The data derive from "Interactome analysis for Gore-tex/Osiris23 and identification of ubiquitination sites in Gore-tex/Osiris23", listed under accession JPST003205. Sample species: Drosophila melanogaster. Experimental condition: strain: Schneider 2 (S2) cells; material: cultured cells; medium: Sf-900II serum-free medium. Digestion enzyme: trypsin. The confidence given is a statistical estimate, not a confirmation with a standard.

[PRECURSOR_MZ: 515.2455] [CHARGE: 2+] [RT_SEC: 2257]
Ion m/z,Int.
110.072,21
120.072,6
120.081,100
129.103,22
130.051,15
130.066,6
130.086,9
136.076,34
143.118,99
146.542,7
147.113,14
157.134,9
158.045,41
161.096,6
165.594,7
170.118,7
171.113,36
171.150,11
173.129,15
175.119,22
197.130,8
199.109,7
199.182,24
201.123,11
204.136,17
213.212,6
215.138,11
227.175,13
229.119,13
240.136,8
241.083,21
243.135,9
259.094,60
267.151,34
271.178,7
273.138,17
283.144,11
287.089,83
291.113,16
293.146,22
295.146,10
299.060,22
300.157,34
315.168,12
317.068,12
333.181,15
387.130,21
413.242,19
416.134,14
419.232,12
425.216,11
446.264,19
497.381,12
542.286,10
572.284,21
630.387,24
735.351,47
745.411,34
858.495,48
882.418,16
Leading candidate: FFYFSYR - 98%
Mods: none; Chemical formula: C54H64N10O11; Mass error: +0.8 ppm; Explained intensity: 23%; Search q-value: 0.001; Protein match: Phosphatidylinositol-3-phosphatase SAC1 (Sac1, Q9W0I6); Neutral mass: 1028.476 Da; Order taken from the database: S5-Y6
Interpreted peaks:
175.119	y1
425.216	y3
572.284	y4
735.351	y5
882.418	y6
295.146	b2
267.151	a2
120.081	immonium F
136.076	immonium Y